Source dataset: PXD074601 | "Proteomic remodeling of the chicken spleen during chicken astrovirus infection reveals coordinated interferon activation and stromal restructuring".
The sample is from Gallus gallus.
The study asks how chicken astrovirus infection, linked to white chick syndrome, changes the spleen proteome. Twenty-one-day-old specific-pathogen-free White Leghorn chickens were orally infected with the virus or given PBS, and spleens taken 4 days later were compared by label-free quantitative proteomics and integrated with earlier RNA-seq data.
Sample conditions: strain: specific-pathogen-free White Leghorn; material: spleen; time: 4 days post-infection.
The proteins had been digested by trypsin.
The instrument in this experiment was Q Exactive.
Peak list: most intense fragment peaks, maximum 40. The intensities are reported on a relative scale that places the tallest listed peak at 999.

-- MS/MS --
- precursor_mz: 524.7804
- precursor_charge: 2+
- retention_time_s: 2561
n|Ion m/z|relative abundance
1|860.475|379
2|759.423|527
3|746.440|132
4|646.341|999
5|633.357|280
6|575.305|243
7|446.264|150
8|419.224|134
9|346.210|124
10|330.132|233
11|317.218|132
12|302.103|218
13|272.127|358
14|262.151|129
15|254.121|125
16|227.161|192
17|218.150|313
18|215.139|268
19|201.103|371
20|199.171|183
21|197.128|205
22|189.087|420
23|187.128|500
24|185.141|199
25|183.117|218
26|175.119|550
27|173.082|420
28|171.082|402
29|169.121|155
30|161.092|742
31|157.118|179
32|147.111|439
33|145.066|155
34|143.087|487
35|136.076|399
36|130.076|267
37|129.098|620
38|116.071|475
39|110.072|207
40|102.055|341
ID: TSTLAEEVAK, almost certain, 99%
Precursor error: +1.4 ppm
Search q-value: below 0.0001
From protein: C-1-tetrahydrofolate synthase, cytoplasmic (MTHFD1, A0A8V0Z3G2)
Position in protein: 201-210
Species: Gallus gallus
Measured neutral mass: 1047.546 Da
Assignments: y6 646.341 | a2 161.092 | y7 759.423 | y1 147.111 | b2 189.087 | y8 860.475 | b3-18 272.127 | immonium E 102.055 | y2 218.150 | y5 575.305 | AEE internal 330.132 | y4 446.264 | y3 317.218